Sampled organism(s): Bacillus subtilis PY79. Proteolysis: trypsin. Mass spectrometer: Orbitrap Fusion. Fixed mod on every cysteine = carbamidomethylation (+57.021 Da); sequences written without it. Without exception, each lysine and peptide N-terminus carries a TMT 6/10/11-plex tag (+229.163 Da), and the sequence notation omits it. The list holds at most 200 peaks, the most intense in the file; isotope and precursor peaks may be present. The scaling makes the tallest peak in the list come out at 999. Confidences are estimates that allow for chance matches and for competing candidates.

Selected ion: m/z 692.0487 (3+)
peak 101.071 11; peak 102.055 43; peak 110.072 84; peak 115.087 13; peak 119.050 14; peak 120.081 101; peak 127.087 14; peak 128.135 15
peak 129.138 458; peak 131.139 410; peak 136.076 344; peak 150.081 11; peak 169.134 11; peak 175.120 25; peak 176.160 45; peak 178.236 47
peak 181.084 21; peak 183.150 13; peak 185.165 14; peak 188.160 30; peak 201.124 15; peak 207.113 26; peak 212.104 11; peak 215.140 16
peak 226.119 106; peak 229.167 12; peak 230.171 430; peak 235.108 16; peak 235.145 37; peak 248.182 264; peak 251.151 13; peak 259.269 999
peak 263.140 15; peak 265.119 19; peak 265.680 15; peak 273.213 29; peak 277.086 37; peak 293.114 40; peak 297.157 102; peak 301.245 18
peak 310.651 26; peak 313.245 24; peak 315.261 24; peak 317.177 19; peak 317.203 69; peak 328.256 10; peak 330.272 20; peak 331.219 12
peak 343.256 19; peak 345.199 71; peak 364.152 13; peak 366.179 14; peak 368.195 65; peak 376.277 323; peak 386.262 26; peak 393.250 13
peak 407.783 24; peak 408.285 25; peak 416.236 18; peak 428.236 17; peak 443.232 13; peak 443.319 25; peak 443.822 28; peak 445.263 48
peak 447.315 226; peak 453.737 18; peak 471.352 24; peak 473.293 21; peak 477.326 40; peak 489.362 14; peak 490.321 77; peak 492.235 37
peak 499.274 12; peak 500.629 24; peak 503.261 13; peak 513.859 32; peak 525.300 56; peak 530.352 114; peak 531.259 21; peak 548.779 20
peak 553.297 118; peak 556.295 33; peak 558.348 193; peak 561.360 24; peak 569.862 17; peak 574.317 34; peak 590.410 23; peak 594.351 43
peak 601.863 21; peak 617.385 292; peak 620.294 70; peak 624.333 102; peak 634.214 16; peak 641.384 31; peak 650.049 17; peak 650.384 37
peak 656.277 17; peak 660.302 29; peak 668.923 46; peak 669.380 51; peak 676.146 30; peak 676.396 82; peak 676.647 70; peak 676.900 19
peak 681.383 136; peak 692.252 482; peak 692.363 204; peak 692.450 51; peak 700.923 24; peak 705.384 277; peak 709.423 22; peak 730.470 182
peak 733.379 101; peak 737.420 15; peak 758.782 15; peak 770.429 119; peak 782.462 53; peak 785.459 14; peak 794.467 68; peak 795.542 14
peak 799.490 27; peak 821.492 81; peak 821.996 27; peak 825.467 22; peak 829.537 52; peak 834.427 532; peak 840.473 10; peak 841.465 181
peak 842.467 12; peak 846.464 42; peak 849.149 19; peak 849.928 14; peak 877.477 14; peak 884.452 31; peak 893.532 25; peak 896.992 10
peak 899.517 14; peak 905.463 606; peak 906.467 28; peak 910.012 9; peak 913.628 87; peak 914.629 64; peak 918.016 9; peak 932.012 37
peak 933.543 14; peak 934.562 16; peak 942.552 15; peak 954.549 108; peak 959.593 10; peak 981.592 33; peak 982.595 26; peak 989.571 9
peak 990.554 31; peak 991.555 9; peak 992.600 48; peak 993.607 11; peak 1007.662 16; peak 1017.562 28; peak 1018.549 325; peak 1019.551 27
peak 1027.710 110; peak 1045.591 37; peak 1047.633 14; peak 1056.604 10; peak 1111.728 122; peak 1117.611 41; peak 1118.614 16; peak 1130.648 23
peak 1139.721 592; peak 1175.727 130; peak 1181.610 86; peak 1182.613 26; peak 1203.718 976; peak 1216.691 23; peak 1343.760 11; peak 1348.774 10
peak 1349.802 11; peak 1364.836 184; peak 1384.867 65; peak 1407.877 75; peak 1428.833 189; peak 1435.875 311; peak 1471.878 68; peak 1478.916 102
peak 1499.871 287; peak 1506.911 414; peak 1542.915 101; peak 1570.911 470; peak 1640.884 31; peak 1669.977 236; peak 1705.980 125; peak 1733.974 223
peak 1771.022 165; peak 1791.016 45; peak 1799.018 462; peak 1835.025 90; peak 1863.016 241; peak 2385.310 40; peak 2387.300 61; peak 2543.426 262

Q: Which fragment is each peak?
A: y1 +K = 376.277 | y2 +A = 447.315 | y3 +M(ox) = 594.351 | y4 +S = 681.383 | y5 +L = 794.467 | y6 +V = 893.532 | y7 +Y = 1056.604 | b1 +T = 331.219 | b2 +N = 445.263 | b3 +L = 558.348 | b4 +M(ox) = 705.384 | b5 +E = 834.427 | b6 +A = 905.463 | b7 +I = 1018.549 | b8 +Y = 1181.610 | y4-64 = 617.385 | y5-64 = 730.470 | y6-64 = 829.537 | y7-64 = 992.600 | b2-17 = 428.236 | b4-64 = 641.384 | b5-64 = 770.429 | b6-64 = 841.465 | b7-64 = 954.549 | b8-64 = 1117.611 | a3 = 530.352 | a7 = 990.554 | E immonium = 102.055 | Y immonium = 136.076 | whole tag = 230.171 | reporter ion = 128.135 | reporter ion = 129.138 | reporter ion = 131.139 | b6-64 13C = 842.467 | b6 13C = 906.467 | a7 13C = 991.555 | y7-64 13C = 993.607 | b7 13C = 1019.551 | b8-64 13C = 1118.614 | b8 13C = 1182.613

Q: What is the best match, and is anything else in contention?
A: TNLM(ox)EAIYVLSM(ox)AK - confident

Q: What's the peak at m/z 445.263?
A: You are looking at b2 at m/z 445.263, which corresponds to the first 2 residues (TN), charge 1+.